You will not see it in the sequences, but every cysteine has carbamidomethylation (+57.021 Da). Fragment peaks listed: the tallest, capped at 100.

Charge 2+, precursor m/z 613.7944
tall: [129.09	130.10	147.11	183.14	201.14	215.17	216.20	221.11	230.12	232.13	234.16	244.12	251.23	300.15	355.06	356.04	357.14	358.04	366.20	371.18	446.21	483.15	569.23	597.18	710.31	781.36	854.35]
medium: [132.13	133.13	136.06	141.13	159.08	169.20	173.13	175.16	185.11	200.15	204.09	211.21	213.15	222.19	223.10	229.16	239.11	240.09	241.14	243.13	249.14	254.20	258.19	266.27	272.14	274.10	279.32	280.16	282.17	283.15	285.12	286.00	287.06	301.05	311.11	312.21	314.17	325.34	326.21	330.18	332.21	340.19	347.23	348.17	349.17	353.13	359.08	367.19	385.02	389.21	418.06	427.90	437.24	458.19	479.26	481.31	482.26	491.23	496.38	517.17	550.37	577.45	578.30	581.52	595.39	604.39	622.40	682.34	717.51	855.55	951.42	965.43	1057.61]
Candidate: ACLDHLAPDSK (0.99)
Modifications: only the fixed ones
Chemical formula: C51H83N15O18S
Theoretical neutral mass: 1225.5761 Da
Precursor error: -1.5 ppm
Cleavages seen: 8 of 10
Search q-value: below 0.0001
Protein match: Ras GTPase-activating-like protein IQGAP3 (IQGAP3, Q86VI3)
Residues: 1514-1524
Neutral mass: 1225.574 Da
Order taken from the database: L3-H5
Fragment matches: 147.11 = y1, 234.16 = y2, 349.17 = y3, 446.21 = y4, 517.17 = y5, 578.30 = y10 2+, 232.13 = b2, 597.18 = b5, 710.31 = b6, 781.36 = b7, 129.09 = y1-H2O, 204.09 = a2

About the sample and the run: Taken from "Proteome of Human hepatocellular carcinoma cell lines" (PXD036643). Material from Homo sapiens was analysed. Cells lysed in T-PER with sonication, FASP trypsin digestion, high-pH reversed-phase tip fractionation into six fractions; nanoLC C18 80-min gradient on Orbitrap Fusion Lumos, DDA with HCD and ion-trap MS2. Sample details: run type: fraction series; strain: HCCLM3; material: cultured cells; health: hepatocellular carcinoma; medium: DMEM with 10% fetal bovine serum; extract: whole-cell lysate tryptic peptides, high-pH reversed-phase fractionated; fraction: 2. The proteins were cleaved with trypsin. For these spectra the fragmentation method was HCD. Expect fragment mass errors of up to 0.5 m/z.